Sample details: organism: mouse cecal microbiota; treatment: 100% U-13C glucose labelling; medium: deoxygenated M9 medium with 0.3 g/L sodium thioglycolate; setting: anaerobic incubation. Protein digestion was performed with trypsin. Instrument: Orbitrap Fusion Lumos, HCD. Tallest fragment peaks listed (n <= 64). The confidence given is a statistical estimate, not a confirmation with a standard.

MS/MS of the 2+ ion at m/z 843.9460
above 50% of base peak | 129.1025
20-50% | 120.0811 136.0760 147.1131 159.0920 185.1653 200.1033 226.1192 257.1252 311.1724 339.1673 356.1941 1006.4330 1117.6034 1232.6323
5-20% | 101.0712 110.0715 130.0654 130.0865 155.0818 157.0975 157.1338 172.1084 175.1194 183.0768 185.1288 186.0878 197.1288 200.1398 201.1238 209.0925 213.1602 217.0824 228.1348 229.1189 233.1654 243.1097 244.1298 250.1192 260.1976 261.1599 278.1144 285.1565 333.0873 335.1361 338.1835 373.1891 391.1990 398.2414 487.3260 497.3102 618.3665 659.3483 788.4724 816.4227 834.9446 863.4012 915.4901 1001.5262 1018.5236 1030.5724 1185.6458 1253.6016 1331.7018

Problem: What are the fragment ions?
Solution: 129.10 y1-H2O, 1232.63 y12, 339.17 b4-NH3, 147.11 y1, 200.10 b2, 1117.60 y11, 356.19 b4, 257.13 b3, 1331.70 y13, 834.94 parent-H2O++, 260.20 y2, 338.18 b4-H2O, 228.13 int AGV, 130.09 y1-NH3, 1030.57 y10, 618.37 y5, 172.11 a2, 101.07 a1, 788.47 y7, 373.19 int LMQ, 183.08 b2-NH3, 487.33 y4, 243.11 int GGQ

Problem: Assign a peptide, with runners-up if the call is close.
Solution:
  QAGVVDSGGQGLMQVLK	0.99